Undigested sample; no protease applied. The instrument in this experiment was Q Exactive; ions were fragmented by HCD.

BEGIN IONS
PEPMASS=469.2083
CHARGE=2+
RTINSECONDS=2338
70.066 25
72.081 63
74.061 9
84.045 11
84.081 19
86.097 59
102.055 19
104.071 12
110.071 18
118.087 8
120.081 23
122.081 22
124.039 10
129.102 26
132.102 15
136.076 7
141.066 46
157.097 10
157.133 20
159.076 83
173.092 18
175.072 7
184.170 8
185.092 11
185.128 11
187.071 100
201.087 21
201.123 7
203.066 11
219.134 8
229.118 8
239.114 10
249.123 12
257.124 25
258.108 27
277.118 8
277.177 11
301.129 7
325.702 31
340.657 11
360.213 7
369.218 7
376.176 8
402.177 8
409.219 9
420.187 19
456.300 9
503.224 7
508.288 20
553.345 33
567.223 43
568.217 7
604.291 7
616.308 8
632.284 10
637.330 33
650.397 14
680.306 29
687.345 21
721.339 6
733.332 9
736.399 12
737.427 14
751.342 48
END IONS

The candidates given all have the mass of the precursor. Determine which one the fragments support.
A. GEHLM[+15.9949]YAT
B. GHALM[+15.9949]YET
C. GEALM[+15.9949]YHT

The answer is C, GEALM[+15.9949]YHT. b and y ions matched in the spectrum: 3 for A, 0 for B and 9 for C.

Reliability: 0.99
Ion assignments: immonium T at 74.061; immonium E-H2O at 84.045; immonium L/I at 86.097; y1-H2O at 102.055; immonium H at 110.071; immonium Y at 136.076; AL-CO internal at 157.133; a2 at 159.076; EA-CO internal at 173.092; AL internal at 185.128; b2 at 187.071; EA internal at 201.087; y2-H2O at 239.114; y2 at 257.124; b3 at 258.108; YH internal at 301.129; y5 2+ at 340.657; y6 2+ at 376.176; y3-H2O at 402.177; y3 at 420.187; y4-CH4SO at 503.224; y4 at 567.223; y5-CH4SO at 616.308; y5 at 680.306; y6-CH4SO at 687.345; y6-H2O at 733.332; y6 at 751.342